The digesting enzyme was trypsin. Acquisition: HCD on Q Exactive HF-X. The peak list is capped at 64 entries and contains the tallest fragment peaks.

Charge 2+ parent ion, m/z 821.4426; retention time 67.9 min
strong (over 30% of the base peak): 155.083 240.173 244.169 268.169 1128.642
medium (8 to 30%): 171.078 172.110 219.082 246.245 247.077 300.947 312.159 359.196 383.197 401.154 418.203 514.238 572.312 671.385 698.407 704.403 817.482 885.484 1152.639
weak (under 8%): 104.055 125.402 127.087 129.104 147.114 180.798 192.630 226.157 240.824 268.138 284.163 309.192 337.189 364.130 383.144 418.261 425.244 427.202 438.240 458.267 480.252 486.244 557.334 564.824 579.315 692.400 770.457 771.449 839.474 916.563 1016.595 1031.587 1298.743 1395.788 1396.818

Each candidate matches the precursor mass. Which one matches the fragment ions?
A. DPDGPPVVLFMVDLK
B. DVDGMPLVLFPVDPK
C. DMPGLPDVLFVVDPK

(C)
Matched ions (b and y): 1 for A, 4 for B and 17 for C.

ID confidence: 99%
Labelled peaks: 147.114 y1, 244.169 y2, 359.196 y3, 458.267 y4, 557.334 y5, 704.403 y6, 817.482 y7, 916.563 y8, 1031.587 y9, 1128.642 y10, 564.824 y10++, 1298.743 y12, 1395.788 y13, 698.407 y13++, 247.077 b2, 401.154 b4, 514.238 b5, 129.104 y1-H2O, 226.157 y2-H2O, 383.144 b4-H2O, 219.082 a2, 486.244 a5, 127.087 int PG-CO, 155.083 int PG, 268.169 int PGL, 312.159 int PDV, 383.197 int GLPD, 425.244 int LPDV, 480.252 int PGLPD, 572.312 int PDVLF, 579.315 int PGLPDV, 671.385 int PDVLFV, 104.055 M immonium